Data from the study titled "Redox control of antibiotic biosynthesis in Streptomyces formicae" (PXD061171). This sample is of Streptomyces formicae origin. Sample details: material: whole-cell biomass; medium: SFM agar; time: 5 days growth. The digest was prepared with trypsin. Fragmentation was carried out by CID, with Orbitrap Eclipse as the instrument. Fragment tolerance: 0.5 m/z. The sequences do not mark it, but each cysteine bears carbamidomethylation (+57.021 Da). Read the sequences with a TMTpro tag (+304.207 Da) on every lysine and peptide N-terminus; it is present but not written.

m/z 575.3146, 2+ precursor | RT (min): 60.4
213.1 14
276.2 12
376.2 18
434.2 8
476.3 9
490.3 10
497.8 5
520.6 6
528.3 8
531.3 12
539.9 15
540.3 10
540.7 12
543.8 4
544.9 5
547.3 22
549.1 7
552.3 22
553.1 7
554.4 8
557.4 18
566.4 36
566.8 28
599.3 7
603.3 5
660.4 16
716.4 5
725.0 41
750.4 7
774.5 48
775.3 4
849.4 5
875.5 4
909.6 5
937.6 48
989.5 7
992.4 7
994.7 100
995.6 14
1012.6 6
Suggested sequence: EILNYGH (confidence 0.99)
Formula: C46[13C]7H81N11[15N]2O15 | Theoretical neutral mass: 1148.6151 Da | Explained intensity: 56% | Bonds covered: 6 of 6 | Precursor neutral mass: 1148.615 Da | Cleavage: one end was not made by the enzyme | Order not fixed by the main ion series: none
Fragment matches:
994.7: b6
774.5: b4
937.6: b5
566.4: precursor-H2O++
547.3: b2
376.2: y3
660.4: b3
213.1: y2
995.6: b6 isotope
490.3: y4
434.2: b1
909.6: a5
603.3: y5
716.4: y6
775.3: b4 isotope